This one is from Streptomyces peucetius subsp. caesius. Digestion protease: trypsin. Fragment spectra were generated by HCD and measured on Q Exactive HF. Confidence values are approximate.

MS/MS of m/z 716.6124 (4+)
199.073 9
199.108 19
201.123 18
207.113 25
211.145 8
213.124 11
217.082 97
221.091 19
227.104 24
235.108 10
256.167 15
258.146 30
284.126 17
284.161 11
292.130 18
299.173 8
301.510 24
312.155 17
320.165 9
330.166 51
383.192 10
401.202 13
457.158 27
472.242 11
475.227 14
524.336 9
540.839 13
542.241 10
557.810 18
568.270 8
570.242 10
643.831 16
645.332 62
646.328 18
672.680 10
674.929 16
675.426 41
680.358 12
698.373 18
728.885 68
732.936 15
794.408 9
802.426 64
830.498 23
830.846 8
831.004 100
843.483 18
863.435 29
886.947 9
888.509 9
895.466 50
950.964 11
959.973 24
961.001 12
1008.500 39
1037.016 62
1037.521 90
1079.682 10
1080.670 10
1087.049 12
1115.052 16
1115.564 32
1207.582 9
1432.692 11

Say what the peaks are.
199.073 → b2-H2O
199.108 → int. PE-CO
207.113 → int. AY-CO
217.082 → b2
221.091 → int. YG
227.104 → int. PE
235.108 → int. AY
256.167 → int. LAA
284.126 → int. GPE
292.130 → int. AYG
312.155 → b3-H2O
330.166 → b3
383.192 → b4-H2O
401.202 → b4
472.242 → b5
524.336 → y4
557.810 → y9(2+)
643.831 → y11(2+)
672.680 → y17(3+)
728.885 → y13(2+)
802.426 → y14(2+)
843.483 → y7
886.947 → y15-NH3(2+)
895.466 → y15(2+)
950.964 → y16-H2O(2+)
959.973 → y16(2+)
1008.500 → y17(2+)
1037.016 → y18(2+)
1037.521 → y18(2+)+i
1115.052 → y20(2+)

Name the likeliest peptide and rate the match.
SELAAYGVGPEWFGLGDRDFATHIVR (high)

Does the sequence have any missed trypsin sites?
n = 1; after R18.

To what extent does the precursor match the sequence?
With a calculated m/z of 716.6095, the error comes to +4.0 ppm.

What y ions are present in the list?
y4, y7, y9, y11, y13, y14, y15, y16, y17, y18 and y20.